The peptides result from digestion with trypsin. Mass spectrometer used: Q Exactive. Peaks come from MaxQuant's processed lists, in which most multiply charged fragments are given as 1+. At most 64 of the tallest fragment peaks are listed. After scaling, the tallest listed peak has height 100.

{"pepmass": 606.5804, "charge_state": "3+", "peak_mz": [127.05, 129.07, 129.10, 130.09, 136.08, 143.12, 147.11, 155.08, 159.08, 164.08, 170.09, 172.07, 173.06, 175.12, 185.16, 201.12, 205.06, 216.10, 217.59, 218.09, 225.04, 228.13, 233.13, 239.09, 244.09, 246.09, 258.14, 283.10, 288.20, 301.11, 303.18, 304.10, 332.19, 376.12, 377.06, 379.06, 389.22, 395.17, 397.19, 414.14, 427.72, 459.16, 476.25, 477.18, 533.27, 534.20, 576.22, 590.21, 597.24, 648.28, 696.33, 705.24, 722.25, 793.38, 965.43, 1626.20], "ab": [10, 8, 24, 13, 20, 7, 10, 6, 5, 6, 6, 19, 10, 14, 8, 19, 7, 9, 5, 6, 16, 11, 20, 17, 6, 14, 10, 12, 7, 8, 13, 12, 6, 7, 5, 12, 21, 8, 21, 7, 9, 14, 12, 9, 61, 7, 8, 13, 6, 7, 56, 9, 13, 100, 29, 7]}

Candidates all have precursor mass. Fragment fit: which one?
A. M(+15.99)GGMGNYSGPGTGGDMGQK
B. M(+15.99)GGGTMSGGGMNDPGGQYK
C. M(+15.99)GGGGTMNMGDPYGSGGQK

Answer C: M(+15.99)GGGGTMNMGDPYGSGGQK. Looking at matched b and y ions, we get 3 for A, 2 for B and 13 for C.

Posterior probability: 0.99
Identified fragments: y_1-H2O at 129.10, y_1-NH3 at 130.09, Imm-Y at 136.08, y_1 at 147.11, internal GT at 159.08, internal GGG at 172.07, internal GD at 173.06, b_2 at 205.06, internal GGT at 216.10, internal MN at 246.09, y_2-NH3 at 258.14, internal MGD at 304.10, y_3 at 332.19, b_5 at 376.12, y_4 at 389.22, y_8++ at 397.19, b_6-H2O at 459.16, y_5 at 476.25, b_6 at 477.18, y_6 at 533.27, b_7-H2O at 590.21, y_12-NH3++ at 597.24, y_7 at 696.33, b_8-NH3 at 705.24, b_8 at 722.25, y_8 at 793.38, y_10 at 965.43